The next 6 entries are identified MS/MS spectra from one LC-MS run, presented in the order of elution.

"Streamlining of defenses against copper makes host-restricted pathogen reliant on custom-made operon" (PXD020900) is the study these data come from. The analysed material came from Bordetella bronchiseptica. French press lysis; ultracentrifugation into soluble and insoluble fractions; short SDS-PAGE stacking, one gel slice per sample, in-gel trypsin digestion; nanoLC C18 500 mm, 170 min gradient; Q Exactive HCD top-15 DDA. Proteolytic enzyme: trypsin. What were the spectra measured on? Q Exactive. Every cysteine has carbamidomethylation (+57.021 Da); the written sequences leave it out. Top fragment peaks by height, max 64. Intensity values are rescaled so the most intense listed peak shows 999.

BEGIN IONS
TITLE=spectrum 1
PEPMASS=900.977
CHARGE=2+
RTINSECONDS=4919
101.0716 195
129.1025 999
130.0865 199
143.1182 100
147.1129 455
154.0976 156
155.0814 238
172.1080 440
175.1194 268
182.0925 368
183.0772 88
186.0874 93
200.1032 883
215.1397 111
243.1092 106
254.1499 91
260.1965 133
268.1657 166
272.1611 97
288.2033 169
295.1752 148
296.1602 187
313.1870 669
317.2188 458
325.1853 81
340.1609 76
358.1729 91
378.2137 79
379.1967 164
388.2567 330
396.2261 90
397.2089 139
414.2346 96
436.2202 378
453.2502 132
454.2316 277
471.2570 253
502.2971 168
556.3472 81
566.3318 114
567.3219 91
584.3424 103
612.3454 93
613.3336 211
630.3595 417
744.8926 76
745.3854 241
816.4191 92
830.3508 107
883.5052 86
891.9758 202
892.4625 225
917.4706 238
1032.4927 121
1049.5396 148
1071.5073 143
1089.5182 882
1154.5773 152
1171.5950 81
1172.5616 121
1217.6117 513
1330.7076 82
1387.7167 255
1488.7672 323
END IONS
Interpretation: QAITGLKGDTADQNAGIK
Probability correct: 0.99
Calculated mass: 1799.9377 Da; Intensity explained: 82%; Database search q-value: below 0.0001; Protein match: Chaperonin GroEL (groEL, Q7WNS4); Order taken from the database: Q1-A2
What each peak is: 147.11 (y1+) | 260.20 (y2+) | 317.22 (y3+) | 388.26 (y4+) | 502.30 (y5+) | 630.36 (y6+) | 745.39 (y7+) | 816.42 (y8+) | 917.47 (y9+) | 1032.49 (y10+) | 1089.52 (y11+) | 1217.61 (y12+) | 1330.71 (y13+) | 1387.72 (y14+) | 1488.77 (y15+) | 744.89 (y15++) | 200.10 (b2+) | 313.19 (b3+) | 414.23 (b4+) | 471.26 (b5+) | 584.34 (b6+) | 1171.60 (b12+) | 129.10 (y1-H2O+) | 130.09 (y1-NH3+) | 613.33 (y6-NH3+) | 1071.51 (y11-H2O+) | 182.09 (b2-H2O+) | 183.08 (b2-NH3+) | 295.18 (b3-H2O+) | 296.16 (b3-NH3+) | 396.23 (b4-H2O+) | 397.21 (b4-NH3+) | 453.25 (b5-H2O+) | 454.23 (b5-NH3+) | 566.33 (b6-H2O+) | 1154.58 (b12-NH3+) | 101.07 (a1+) | 172.11 (a2+) | 556.35 (a6+) | 891.98 (prec-H2O++) | 892.46 (prec-NH3++) | 186.09 (NA internal) | 215.14 (IT internal) | 243.11 (QN internal) | 254.15 (ITG-H2O internal) | 272.16 (ITG internal)

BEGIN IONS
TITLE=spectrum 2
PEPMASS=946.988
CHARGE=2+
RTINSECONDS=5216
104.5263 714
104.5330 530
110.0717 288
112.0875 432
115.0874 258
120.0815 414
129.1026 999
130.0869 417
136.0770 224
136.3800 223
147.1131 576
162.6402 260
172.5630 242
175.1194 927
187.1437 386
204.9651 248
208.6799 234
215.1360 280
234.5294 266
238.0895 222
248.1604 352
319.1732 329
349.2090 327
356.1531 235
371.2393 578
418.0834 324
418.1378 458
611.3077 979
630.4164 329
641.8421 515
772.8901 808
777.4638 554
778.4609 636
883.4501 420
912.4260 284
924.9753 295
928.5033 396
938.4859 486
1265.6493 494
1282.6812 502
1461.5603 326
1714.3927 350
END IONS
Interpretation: TLRPVREESVDFDTTK
Probability correct: 0.90
Calculated mass: 1891.9640 Da; Intensity explained: 49%; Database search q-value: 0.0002; Protein match: site-specific DNA-methyltransferase (adenine-specific) (BB0912, A0A0H3LJK0); Order taken from the database: T1-L2, P4-E8, S9-D11, F12-D13
What each peak is: 147.11 (y1+) | 248.16 (y2+) | 349.21 (y3+) | 611.31 (y5+) | 912.43 (y8+) | 215.14 (b2+) | 371.24 (b3+) | 1282.68 (b11+) | 641.84 (b11++) | 772.89 (b13++) | 129.10 (y1-H2O+) | 130.09 (y1-NH3+) | 1265.65 (b11-NH3+) | 187.14 (a2+) | 938.49 (prec-NH3++) | 112.09 (Imm-R-NH3) | 120.08 (Imm-F)

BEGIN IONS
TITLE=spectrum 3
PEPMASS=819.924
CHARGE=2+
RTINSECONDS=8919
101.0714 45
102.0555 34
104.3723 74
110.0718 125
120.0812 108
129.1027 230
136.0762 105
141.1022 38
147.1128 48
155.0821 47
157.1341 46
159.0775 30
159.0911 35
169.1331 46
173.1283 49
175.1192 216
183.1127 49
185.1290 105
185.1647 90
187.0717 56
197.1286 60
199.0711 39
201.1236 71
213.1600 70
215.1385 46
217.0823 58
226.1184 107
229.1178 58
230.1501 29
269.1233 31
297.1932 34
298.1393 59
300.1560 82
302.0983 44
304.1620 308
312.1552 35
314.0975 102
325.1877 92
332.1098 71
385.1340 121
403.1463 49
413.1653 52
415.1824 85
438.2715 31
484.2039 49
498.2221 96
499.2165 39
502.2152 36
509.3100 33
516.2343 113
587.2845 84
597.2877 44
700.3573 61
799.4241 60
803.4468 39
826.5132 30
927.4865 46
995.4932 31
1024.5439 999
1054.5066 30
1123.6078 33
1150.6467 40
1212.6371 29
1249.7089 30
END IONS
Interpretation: LADDTVPGAVIAPDER
Probability correct: 0.99
Calculated mass: 1637.8261 Da; Intensity explained: 71%; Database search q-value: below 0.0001; Protein match: Pyrimidine permease RutG (L490_1229, A0ABR4R832); Order taken from the database: L1-A2, G8-A9, P13-D14
What each peak is: 175.12 (y1+) | 304.16 (y2+) | 587.28 (y5+) | 700.36 (y6+) | 799.42 (y7+) | 927.49 (y9+) | 1024.54 (y10+) | 185.13 (b2+) | 300.16 (b3+) | 415.18 (b4+) | 516.23 (b5+) | 1123.61 (b12+) | 499.22 (y4-NH3+) | 498.22 (b5-H2O+) | 597.29 (b6-H2O+) | 157.13 (a2+) | 155.08 (PG internal) | 159.08 (AD-CO internal) | 169.13 (VP-CO internal) | 173.13 (TV-CO internal) | 183.11 (TV-H2O internal) | 185.16 (VI-CO internal) | 187.07 (AD internal) | 197.13 (VP internal) | 199.07 (DT-H2O internal) | 201.12 (TV internal) | 213.16 (VI internal) | 217.08 (DT internal) | 226.12 (PGA internal) | 302.10 (ADD internal) | 314.10 (DDT-H2O internal) | 325.19 (VPGA internal) | 332.11 (DDT internal) | 403.15 (ADDT internal) | 413.17 (APDE internal) | 438.27 (PGAVI internal) | 509.31 (PGAVIA internal) | 102.06 (Imm-E)

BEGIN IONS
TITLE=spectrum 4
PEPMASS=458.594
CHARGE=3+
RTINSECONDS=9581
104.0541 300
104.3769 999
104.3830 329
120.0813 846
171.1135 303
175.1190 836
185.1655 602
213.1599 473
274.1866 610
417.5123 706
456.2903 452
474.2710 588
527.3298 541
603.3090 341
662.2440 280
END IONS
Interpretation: VLVSASTLEAEVR
Probability correct: 0.90
Calculated mass: 1372.7562 Da; Intensity explained: 42%; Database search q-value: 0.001; Protein match: Large ribosomal subunit protein uL18 (rplR, Q7WRA7); Order taken from the database: V1-L2, V3-L8, A10-E11
What each peak is: 175.12 (y1+) | 274.19 (y2+) | 474.27 (y4+) | 603.31 (y5+) | 213.16 (b2+) | 185.17 (a2+)

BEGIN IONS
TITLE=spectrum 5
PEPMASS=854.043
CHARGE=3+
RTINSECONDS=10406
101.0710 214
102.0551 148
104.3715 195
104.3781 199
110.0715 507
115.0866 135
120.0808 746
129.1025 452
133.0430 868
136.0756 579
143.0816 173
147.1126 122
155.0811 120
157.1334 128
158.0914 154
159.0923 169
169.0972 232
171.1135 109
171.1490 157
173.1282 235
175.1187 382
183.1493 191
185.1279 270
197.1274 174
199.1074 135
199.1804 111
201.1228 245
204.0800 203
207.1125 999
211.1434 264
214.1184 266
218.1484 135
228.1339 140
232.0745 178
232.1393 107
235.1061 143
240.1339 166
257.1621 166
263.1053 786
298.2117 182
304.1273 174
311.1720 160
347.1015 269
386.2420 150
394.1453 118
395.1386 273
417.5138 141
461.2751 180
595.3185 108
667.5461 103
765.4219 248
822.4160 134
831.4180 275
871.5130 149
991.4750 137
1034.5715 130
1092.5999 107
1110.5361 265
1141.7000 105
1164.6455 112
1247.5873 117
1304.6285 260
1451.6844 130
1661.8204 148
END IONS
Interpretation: SFCADCGTPLFGHTEDAGYTVVR
Probability correct: 0.90
Calculated mass: 2559.1159 Da; Intensity explained: 47%; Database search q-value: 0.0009; Protein match: CENP-V/GFA domain-containing protein (BB1409, A0A0H3LJM8); Order taken from the database: S1-F2, A4-T8, P9-L10, T14-D16, A17-V22
What each peak is: 175.12 (y1+) | 765.42 (y7+) | 1110.54 (y10+) | 1247.59 (y11+) | 1304.63 (y12+) | 1451.68 (y13+) | 1661.82 (y15+) | 831.42 (y15++) | 235.11 (b2+) | 395.14 (b3+) | 158.09 (y1-NH3+) | 257.16 (y2-NH3+) | 991.48 (y9-H2O+) | 822.42 (y15-H2O++) | 207.11 (a2+) | 347.10 (CAD internal) | 102.06 (Imm-E) | 110.07 (Imm-H) | 120.08 (Imm-F) | 133.04 (Imm-C(cam)) | 136.08 (Imm-Y)

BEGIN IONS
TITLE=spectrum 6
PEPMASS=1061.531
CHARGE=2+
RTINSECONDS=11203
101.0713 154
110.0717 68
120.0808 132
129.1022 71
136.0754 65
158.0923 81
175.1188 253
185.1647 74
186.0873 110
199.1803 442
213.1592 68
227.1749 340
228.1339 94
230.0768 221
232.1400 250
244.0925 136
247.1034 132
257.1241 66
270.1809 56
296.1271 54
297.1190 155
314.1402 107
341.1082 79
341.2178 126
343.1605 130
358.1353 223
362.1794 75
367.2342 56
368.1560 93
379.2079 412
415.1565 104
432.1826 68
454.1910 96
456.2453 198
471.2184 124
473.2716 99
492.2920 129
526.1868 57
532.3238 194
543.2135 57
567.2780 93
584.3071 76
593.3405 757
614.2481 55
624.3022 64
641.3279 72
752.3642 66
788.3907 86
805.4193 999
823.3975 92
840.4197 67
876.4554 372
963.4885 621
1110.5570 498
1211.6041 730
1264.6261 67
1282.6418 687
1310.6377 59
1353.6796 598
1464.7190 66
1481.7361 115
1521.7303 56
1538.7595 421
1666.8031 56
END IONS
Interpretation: LLNDQGQAATFSAPDTIFGR
Probability correct: 0.99
Calculated mass: 2121.0491 Da; Intensity explained: 85%; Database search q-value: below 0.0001; Protein match: Large ribosomal subunit protein uL4 (rplD, Q7WRC4); Order taken from the database: P14-D15
What each peak is: 175.12 (y1+) | 232.14 (y2+) | 379.21 (y3+) | 492.29 (y4+) | 593.34 (y5+) | 805.42 (y7+) | 876.46 (y8+) | 963.49 (y9+) | 1110.56 (y10+) | 1211.60 (y11+) | 1282.64 (y12+) | 1353.68 (y13+) | 1481.74 (y14+) | 1538.76 (y15+) | 1666.80 (y16+) | 227.17 (b2+) | 341.22 (b3+) | 456.25 (b4+) | 584.31 (b5+) | 641.33 (b6+) | 840.42 (b8+) | 158.09 (y1-NH3+) | 362.18 (y3-NH3+) | 788.39 (y7-NH3+) | 1264.63 (y12-H2O+) | 1464.72 (y14-NH3+) | 1521.73 (y15-NH3+) | 567.28 (b5-NH3+) | 624.30 (b6-NH3+) | 823.40 (b8-NH3+) | 199.18 (a2+) | 186.09 (QG internal) | 228.13 (LN internal) | 230.08 (ND internal) | 244.09 (DQ internal) | 257.12 (GQA internal) | 343.16 (LND internal) | 358.14 (NDQ internal) | 415.16 (NDQG internal) | 471.22 (LNDQ internal) | 101.07 (Imm-Q) | 120.08 (Imm-F)